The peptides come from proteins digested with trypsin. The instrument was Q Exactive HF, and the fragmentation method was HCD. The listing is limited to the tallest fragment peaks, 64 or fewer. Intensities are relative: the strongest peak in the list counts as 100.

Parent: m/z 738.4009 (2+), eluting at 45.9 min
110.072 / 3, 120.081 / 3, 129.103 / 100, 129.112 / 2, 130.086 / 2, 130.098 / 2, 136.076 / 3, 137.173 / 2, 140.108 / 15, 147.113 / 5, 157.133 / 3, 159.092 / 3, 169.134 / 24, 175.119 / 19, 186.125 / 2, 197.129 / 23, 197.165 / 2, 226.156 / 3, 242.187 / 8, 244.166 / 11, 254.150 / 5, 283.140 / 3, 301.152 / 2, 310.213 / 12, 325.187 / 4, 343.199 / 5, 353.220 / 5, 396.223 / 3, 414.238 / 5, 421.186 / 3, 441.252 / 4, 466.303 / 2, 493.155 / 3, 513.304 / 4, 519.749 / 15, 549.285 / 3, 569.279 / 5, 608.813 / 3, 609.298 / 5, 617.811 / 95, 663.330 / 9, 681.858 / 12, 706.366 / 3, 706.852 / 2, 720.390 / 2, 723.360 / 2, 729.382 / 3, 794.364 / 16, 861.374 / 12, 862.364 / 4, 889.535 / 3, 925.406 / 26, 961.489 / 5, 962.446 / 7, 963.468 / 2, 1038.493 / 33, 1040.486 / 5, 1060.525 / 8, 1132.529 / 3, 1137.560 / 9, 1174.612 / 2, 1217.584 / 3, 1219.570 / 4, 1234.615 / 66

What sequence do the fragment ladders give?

The neutral mass calculated from the precursor m/z 738.4009 and charge 2+ is 1474.787 Da.

For the y series, read from the C-terminus and start from water plus a proton (19.018):
y1 175.119: +156.101 = R
y3 421.186: +246.067 = maybe D + M; order not shown
y4 549.285: +128.099 = K
y5 663.330: +114.045 = N
y6 794.364: +131.034 = M
y7 925.406: +131.042 = M
y8 1038.493: +113.087 = L/I
y9 1137.560: +99.067 = V
y10 1234.615: +97.055 = P
Mass difference, last y ion to MH+: 241.18 = maybe K + L/I; order not shown

These steps get as far as <gap 241.18>PVLMMNK<gap 246.067>R, leaving the gaps open. L is written for L/I.

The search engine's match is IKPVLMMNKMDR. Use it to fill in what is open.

IK weighs 241.179, for the gap of 241.18.
MD weighs 246.067, for the gap of 246.067.
The whole peptide comes to 1474.782 Da, against 1474.787 measured.

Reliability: high, 99%
Peak identities: 175.119 (y1), 421.186 (y3), 549.285 (y4), 663.330 (y5), 794.364 (y6), 925.406 (y7), 1038.493 (y8), 519.749 (y8²⁺), 1137.560 (y9), 569.279 (y9²⁺), 1234.615 (y10), 617.811 (y10²⁺), 681.858 (y11²⁺), 242.187 (b2), 1217.584 (y10-NH3), 609.298 (y10-NH3²⁺), 169.134 (int PV-CO), 197.129 (int PV), 226.156 (int KP), 310.213 (int PVL), 441.252 (int PVLM), 129.112 (immonium R)